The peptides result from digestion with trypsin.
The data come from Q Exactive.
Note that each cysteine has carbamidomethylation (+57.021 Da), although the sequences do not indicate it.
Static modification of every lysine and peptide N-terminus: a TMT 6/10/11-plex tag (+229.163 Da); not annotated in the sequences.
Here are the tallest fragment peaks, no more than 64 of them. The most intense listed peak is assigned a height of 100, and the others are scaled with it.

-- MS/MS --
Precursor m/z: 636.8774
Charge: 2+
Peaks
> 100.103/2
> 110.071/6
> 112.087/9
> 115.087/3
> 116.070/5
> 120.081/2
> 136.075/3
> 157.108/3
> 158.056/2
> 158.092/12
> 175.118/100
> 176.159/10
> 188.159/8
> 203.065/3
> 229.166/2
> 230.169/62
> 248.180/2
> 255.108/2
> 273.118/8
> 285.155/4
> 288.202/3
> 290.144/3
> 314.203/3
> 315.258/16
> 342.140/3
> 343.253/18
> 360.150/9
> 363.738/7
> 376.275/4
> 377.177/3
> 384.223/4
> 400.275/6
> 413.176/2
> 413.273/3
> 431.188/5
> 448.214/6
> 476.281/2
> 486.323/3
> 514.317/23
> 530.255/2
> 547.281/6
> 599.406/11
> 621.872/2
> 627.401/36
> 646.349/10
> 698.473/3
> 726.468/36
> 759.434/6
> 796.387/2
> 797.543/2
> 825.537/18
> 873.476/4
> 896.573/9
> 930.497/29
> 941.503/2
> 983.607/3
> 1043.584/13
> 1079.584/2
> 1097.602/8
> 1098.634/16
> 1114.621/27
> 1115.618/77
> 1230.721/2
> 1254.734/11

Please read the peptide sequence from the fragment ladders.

The precursor's neutral mass is 1271.740 Da, given m/z 636.8774 and charge 2+.

y ladder, starting at 19.018 for water plus a proton, read from the C-terminus:
y1 175.118: +156.100 = R
y2 290.144: +115.026 = D
y3 377.177: +87.033 = S
y4 448.214: +71.037 = A
y5 547.281: +99.067 = V
y6 646.349: +99.068 = V
y7 759.434: +113.085 = L/I
y8 873.476: +114.042 = N
y9 930.497: +57.021 = G
Mass difference, last y ion to MH+: 342.25 = L/I with the terminal +229.16

b ions: N-terminus first, starting mass one proton (1.007):
b1 343.253: +342.246 = L/I with the terminal +229.16
b2 400.275: +57.022 = G
b3 514.317: +114.042 = N
b4 627.401: +113.084 = L/I
b5 726.468: +99.067 = V
b6 825.537: +99.069 = V
b7 896.573: +71.036 = A
b8 983.607: +87.034 = S
b9 1098.634: +115.027 = D
MH+ - H2O - last b ion: 156.10 = R

The match is LGNIVVASDR (calculated mass 1271.740 Da). The ladders do not distinguish L from I.

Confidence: high, 99%
Assignments: 112.087 -> immonium R-NH3; 157.108 -> y1-H2O; 158.092 -> y1-NH3; 175.118 -> y1; 203.065 -> internal SD; 230.169 -> cleaved tag; 273.118 -> y2-NH3; 285.155 -> internal GNI; 290.144 -> y2; 315.258 -> a1; 343.253 -> b1; 360.150 -> y3-NH3; 377.177 -> y3; 384.223 -> internal GNIV; 400.275 -> b2; 431.188 -> y4-NH3; 448.214 -> y4; 486.323 -> a3; 514.317 -> b3; 530.255 -> y5-NH3; 547.281 -> y5; 599.406 -> a4; 627.401 -> b4; 646.349 -> y6; 698.473 -> a5; 726.468 -> b5; 759.434 -> y7; 797.543 -> a6; 825.537 -> b6; 873.476 -> y8; 896.573 -> b7; 930.497 -> y9; 983.607 -> b8; 1098.634 -> b9